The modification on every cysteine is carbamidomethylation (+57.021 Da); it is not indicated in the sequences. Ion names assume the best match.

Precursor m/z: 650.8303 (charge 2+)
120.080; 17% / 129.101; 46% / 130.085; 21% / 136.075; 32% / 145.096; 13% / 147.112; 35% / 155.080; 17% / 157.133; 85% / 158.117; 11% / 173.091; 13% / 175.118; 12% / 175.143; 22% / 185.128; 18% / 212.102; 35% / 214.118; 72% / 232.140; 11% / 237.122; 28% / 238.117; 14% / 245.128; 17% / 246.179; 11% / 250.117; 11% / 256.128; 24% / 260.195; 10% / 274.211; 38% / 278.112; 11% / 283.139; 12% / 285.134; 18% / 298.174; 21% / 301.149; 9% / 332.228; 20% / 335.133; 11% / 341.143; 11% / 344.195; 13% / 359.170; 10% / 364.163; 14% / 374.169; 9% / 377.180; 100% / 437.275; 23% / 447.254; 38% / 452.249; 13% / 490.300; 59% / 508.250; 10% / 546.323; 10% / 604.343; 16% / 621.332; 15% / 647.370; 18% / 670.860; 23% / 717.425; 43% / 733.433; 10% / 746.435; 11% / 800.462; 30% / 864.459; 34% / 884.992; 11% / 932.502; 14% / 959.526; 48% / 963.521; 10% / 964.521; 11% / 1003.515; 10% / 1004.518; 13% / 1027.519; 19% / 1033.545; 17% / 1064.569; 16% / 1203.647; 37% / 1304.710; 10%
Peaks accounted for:
imm F: 120.080
y1-H2O: 129.101
y1-NH3: 130.085
imm Y: 136.075
a2: 145.096
y1: 147.112
b2-H2O: 155.080
b2: 173.091
y2: 246.179
b3-H2O: 256.128
int. PFV: 344.195
int. NPF: 359.170
y4: 490.300
y5: 604.343
y6: 717.425
y7-CH4SO: 800.462
y7: 864.459
y8-CH4SO: 963.521
y8-CH4SO iso1: 964.521
y8: 1027.519
y9-CH4SO: 1064.569
Leading candidate: ATTYM(ox)INPFVK
P(correct): 99%
Could also be: none in contention
PTMs: oxidation on M5 | Elemental formula: C60H93N13O17S | Monoisotopic mass: 1299.6533 Da | Precursor mass error: -5.6 ppm | Share of listed intensity explained: 34% | Bonds covered: 8 of 10 | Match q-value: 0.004 | Species: Flavobacterium johnsoniae | Peptide ends: one end was not made by the enzyme | Order not shown by the fragments: A1-T2, P8-F9

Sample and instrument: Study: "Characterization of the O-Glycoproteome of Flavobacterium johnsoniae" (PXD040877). The origin of the sample is Flavobacterium johnsoniae UW101. Sample conditions: strain: UW101; material: soluble fraction; extract: SDS-PAGE gel bands, trypsin digest. Digested with trypsin. Mass spectrometer: Orbitrap Fusion Lumos.